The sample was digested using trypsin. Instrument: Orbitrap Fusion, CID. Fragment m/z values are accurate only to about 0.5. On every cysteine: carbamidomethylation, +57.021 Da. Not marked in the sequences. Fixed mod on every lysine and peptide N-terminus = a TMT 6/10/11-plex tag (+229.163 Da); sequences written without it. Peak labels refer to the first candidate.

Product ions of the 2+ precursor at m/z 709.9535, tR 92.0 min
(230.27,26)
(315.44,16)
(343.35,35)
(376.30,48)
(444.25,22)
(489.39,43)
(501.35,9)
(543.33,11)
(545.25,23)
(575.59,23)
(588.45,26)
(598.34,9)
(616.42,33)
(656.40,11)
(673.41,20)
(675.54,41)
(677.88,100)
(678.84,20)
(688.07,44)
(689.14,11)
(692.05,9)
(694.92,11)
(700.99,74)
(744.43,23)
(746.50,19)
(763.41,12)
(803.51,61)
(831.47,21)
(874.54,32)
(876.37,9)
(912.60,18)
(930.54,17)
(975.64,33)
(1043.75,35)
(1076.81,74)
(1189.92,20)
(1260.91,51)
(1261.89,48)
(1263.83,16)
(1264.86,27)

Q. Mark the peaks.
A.
y1 376.30
y2 489.39
y3 588.45
y4 675.54
y5 746.50
y6 803.51
y7 874.54
y8 975.64
y9 1076.81
b1 343.35
b2 444.25
b3 545.25
b4 616.42
b5 673.41
b6 744.43
b7 831.47
b8 930.54
b9 1043.75
b4-H2O 598.34
b8-H2O 912.60
prec-H2O++ 700.99

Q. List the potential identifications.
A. {"LTTAGASVLK": "99%"}

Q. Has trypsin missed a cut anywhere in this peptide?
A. Count: 0.